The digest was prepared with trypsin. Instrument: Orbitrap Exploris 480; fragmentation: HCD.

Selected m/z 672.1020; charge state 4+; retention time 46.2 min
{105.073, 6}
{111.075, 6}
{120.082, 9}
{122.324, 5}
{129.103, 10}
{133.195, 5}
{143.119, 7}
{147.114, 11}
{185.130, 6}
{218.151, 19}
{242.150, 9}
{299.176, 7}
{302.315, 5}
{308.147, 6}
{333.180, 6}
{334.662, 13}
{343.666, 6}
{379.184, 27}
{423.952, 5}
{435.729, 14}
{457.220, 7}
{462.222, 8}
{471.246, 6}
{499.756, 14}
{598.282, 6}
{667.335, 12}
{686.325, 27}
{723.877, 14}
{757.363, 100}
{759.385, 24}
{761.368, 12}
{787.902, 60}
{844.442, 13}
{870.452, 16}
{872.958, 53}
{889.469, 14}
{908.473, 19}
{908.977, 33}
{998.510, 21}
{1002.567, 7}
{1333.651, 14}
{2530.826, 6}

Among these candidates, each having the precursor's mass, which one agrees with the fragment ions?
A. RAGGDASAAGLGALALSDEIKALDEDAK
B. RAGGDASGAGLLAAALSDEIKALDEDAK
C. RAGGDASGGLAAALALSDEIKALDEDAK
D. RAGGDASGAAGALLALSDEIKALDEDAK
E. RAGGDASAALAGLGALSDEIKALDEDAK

E, sequence RAGGDASAALAGLGALSDEIKALDEDAK. In terms of matched b and y ions, the counts are 17 for A, 13 for B, 13 for C, 13 for D and 25 for E.

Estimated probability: 99%
Annotation: 129.103 is y1-H2O+ | 147.114 is y1+ | 185.130 is AL internal | 218.151 is y2+ | 242.150 is LAG internal | 308.147 is b7++ | 333.180 is y3+ | 334.662 is b8-H2O++ | 343.666 is b8++ | 379.184 is b9++ | 435.729 is b10++ | 457.220 is b5+ | 462.222 is y4+ | 471.246 is b11++ | 499.756 is b12++ | 667.335 is y12++ | 686.325 is b8+ | 723.877 is y13++ | 757.363 is b9+ | 759.385 is y14++ | 761.368 is y7+ | 787.902 is y15++ | 844.442 is y16++ | 870.452 is b10+ | 872.958 is y17++ | 889.469 is y8+ | 908.473 is y18++ | 908.977 is y18++ isotope | 998.510 is b12+ | 1002.567 is y9+ | 1333.651 is y12+